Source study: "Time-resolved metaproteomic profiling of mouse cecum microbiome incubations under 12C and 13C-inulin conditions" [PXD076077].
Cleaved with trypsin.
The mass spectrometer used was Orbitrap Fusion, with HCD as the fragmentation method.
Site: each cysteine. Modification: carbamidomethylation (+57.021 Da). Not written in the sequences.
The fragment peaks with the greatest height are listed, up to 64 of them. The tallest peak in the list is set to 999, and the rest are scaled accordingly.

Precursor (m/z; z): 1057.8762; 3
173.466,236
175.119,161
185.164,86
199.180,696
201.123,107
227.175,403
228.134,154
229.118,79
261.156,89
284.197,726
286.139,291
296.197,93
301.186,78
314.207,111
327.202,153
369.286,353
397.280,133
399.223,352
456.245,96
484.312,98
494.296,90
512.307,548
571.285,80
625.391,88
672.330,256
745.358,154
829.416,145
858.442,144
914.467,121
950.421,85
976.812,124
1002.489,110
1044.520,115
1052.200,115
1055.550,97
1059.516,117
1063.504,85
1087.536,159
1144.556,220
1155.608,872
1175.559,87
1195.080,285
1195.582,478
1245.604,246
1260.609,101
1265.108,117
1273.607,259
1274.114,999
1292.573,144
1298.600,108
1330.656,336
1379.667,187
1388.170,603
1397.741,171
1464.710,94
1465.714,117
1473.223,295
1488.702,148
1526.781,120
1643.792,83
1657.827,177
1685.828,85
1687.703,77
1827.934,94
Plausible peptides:
1) IIGIDLGTTNSCVAVMEGGKPTVIANQEGAR (confidence 99%)
Theoretical neutral mass: 3170.6064 Da | Precursor mass error: +0.1 ppm | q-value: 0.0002
Identified fragments: 175.12 y1; 745.36 y7; 858.44 y8; 1155.61 y11; 1397.74 y14; 1526.78 y15; 1657.83 y16; 829.42 y16(2+); 1827.93 y18; 914.47 y18(2+); 1087.54 y21(2+); 1144.56 y22(2+); 1195.08 y23(2+); 1274.11 y25(2+); 1330.66 y26(2+); 1388.17 y27(2+); 1473.22 y29(2+); 227.18 b2; 284.20 b3; 397.28 b4; 512.31 b5; 625.39 b6; 1245.60 b12; 1265.11 y25-H2O(2+); 1379.67 y27-NH3(2+); 1464.71 y29-NH3(2+); 494.30 b5-H2O; 199.18 a2; 369.29 a4; 484.31 a5; 1052.20 prec-NH3(3+); 201.12 int TV; 229.12 int ID; 286.14 int GID; 296.20 int TVI-H2O; 314.21 int TVI; 327.20 int KPT; 399.22 int IGID; 1195.58 y23(2+) M+1